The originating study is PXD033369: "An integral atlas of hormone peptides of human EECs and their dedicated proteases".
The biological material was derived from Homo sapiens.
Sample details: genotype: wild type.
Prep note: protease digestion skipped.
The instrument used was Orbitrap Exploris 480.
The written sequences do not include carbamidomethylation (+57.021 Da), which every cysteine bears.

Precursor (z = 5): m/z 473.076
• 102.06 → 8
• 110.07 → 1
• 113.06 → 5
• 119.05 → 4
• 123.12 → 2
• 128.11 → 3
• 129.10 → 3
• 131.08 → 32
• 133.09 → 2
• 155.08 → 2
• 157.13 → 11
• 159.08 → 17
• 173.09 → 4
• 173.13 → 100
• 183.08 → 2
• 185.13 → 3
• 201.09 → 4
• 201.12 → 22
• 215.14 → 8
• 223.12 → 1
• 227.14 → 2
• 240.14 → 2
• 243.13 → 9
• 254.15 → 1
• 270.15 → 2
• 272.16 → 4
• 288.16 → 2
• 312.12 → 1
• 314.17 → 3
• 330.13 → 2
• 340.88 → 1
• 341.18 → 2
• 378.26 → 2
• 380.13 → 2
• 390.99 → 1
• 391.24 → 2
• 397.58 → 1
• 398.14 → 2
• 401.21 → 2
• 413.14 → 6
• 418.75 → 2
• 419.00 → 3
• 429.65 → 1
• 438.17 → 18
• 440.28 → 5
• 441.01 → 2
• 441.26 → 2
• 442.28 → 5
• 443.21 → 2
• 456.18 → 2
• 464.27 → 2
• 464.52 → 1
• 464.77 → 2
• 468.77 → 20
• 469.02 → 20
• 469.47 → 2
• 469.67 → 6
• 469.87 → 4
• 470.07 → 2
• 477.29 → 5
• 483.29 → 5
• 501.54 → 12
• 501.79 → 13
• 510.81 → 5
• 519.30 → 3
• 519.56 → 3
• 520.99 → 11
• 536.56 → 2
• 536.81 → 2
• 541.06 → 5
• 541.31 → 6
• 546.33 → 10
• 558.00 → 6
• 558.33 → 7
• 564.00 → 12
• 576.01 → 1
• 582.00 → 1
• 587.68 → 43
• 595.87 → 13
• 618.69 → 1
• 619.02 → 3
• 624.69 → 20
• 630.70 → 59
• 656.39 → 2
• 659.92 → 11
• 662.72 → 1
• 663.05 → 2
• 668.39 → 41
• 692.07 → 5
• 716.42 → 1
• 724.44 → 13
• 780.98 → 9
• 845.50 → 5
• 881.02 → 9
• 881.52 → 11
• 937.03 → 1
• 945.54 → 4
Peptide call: SLSAIEAELEKVAHQLQALRR-(amid) [99%]
Modifications: amidation on the C-terminus
Molecular formula: C102H177N33O31
Taxon: Homo sapiens
Peak assignments:
102.06: imm. E
110.07: imm. H
131.08: internal SA-28
157.13: internal AI-28
159.08: internal SA
173.09: internal EA-28
173.13: a2
183.08: internal EA-18
185.13: internal AI
201.09: internal EA
201.12: b2
215.14: internal IE-28
243.13: internal IE
254.15: internal LSA-18
270.15: b3-18
272.16: internal LSA
288.16: b3
312.12: internal EAE-18
314.17: internal AIE
330.13: internal EAE
340.88: y8^3
378.26: y6^2
397.58: y10^3
401.21: internal SAIE
440.28: y11^3
442.28: y7^2
443.21: internal IEAE
469.67: prec-17^5
469.87: prec-17^5 13C
470.07: prec-17^5 13C2
483.29: y12^3
510.81: y8^2
520.99: y13^3
546.33: y9^2
564.00: y14^3
587.68: y15^3
595.87: y10^2
630.70: y16^3
659.92: y11^2
668.39: y17^3
692.07: y18^3
724.44: y12^2
780.98: y13^2
845.50: y14^2
881.02: y15^2
881.52: y15^2 13C
937.03: y16-17^2
945.54: y16^2